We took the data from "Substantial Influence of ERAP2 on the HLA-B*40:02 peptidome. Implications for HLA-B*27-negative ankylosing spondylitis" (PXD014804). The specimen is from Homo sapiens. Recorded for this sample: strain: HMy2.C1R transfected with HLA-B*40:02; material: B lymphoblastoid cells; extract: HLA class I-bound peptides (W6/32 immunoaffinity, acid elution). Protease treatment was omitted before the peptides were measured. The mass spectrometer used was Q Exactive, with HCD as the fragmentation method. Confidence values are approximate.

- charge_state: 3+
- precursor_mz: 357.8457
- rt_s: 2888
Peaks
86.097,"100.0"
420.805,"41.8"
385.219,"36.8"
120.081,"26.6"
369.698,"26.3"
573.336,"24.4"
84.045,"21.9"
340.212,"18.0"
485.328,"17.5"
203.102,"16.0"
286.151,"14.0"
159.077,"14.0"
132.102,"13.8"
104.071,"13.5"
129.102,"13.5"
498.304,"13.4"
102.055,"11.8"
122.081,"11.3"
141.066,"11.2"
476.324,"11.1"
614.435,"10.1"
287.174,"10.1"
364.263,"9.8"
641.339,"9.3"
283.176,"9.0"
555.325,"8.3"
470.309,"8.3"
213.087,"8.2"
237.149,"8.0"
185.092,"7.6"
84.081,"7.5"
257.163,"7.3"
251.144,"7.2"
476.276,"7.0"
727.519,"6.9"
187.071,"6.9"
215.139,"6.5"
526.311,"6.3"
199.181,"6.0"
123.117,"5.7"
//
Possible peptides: {"GEFPDLHRT": "firm, 99%"}
Molecular formula: C47H70N14O15
Precursor mass error: +0.7 ppm
Species: Homo sapiens
Precursor neutral mass: 1070.515 Da
Assignments:
  526.311 y4+
  641.339 y5+ +D
  369.698 y6++ +P
  187.071 b2+ +GE
  102.055 y1-H2O+
  159.077 a2+
  84.045 immonium E-H2O
  86.097 immonium L/I
  120.081 immonium F